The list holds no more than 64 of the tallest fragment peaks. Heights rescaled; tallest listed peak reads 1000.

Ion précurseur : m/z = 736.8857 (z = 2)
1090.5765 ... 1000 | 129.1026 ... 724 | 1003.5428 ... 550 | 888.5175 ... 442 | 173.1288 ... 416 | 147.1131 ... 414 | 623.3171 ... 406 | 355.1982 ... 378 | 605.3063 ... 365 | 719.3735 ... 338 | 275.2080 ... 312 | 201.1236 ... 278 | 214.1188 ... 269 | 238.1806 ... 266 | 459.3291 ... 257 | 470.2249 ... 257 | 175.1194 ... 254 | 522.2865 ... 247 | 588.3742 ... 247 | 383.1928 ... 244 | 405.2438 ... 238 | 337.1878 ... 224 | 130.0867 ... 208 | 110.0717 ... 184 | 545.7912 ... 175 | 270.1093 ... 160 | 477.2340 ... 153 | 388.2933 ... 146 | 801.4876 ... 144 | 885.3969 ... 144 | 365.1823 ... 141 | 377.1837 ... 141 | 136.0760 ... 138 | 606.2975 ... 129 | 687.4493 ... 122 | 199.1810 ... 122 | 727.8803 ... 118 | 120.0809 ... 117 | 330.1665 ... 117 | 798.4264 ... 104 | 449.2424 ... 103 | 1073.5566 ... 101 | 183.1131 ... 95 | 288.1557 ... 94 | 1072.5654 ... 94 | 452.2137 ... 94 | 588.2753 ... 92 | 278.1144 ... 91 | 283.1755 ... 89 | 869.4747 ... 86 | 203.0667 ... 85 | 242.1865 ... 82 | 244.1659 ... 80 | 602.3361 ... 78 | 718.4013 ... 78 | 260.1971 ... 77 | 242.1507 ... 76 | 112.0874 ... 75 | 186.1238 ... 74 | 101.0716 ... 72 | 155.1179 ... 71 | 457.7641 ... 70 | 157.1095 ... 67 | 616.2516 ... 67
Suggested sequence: (pyro)-QASLSDSNVEALKK
Assignment confidence: secure, 99%
Not ruled out: n/a
Formula: C62H105N17O24
Explained intensity: 62%
Cleavages seen: 10 of 13
Organism: Homo sapiens
Observed mass: 1471.757 Da
Peak identities:
147.1131	y1
275.2080	y2
388.2933	y3
459.3291	y4
588.3742	y5
801.4876	y7
888.5175	y8
1003.5428	y9
1090.5765	y10
545.7912	y10++
602.3361	y11++
270.1093	b3
383.1928	b4
470.2249	b5
885.3969	b9
129.1026	y1-H2O
130.0867	y1-NH3
1072.5654	y10-H2O
1073.5566	y10-NH3
365.1823	b4-H2O
452.2137	b5-H2O
355.1982	a4
727.8803	prec-H2O++
173.1288	int SL-CO
183.1131	int SL-H2O
186.1238	int NV-CO
201.1236	int SL
203.0667	int SD
214.1188	int NV
242.1865	int LK
288.1557	int SLS
101.0716	immonium Q

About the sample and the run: Sample organism: Homo sapiens. Experimental condition: material: liver tissue; method: LC-MS/MS, Q Exactive HF. Digested with trypsin. Fragmentation = HCD.